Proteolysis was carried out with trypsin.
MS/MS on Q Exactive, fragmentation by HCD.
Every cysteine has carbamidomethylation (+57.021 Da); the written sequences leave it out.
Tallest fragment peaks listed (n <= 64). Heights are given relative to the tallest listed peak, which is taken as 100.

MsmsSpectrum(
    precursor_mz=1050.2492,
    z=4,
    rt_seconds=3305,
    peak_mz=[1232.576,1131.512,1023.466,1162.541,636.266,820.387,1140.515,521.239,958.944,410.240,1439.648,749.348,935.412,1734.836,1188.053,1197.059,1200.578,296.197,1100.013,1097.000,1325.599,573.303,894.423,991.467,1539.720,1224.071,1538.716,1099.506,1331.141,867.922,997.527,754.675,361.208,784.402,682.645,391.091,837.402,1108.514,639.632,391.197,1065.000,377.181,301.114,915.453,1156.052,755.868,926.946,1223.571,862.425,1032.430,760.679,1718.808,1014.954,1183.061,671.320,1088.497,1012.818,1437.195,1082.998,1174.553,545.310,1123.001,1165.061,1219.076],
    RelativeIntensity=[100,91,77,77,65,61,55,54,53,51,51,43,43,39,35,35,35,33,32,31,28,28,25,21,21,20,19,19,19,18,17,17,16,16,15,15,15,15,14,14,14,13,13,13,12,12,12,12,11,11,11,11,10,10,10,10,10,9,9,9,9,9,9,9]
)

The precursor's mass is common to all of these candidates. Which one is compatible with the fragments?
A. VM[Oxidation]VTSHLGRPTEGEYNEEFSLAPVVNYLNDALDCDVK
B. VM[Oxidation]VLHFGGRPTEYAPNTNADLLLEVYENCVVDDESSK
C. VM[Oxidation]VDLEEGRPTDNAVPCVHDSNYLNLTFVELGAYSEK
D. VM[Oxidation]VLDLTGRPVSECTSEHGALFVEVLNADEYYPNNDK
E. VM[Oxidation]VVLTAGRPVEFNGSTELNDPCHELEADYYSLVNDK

Option A.

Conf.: 99%
Fragment annotation: 361.208 (y3) | 521.239 (y4) | 636.266 (y5) | 749.348 (y6) | 820.387 (y7) | 935.412 (y8) | 1162.541 (y10) | 1325.599 (y11) | 1439.648 (y12) | 1538.716 (y13) | 1734.836 (y15) | 867.922 (y15^2) | 671.320 (b6) | 784.402 (b7) | 997.527 (b9) | 755.868 (b14^2) | 837.402 (b15^2) | 894.423 (b16^2) | 958.944 (b17^2) | 639.632 (b17^3) | 1023.466 (b18^2) | 682.645 (b18^3) | 1097.000 (b19^2) | 1140.515 (b20^2) | 760.679 (b20^3) | 1197.059 (b21^2) | 1232.576 (b22^2) | 1437.195 (b26^2) | 1012.818 (b27^3) | 1032.430 (y9-NH3) | 1014.954 (b18-NH3^2) | 1131.512 (b20-H2O^2) | 1188.053 (b21-H2O^2) | 1223.571 (b22-H2O^2) | 1224.071 (b22-NH3^2) | 296.197 (internal PVV) | 301.114 (internal NDA) | 377.181 (internal VNY) | 391.091 (internal DCD) | 391.197 (internal NYL) | 410.240 (internal PVVN) | 573.303 (internal PVVNY) | 1539.720 (y13+i)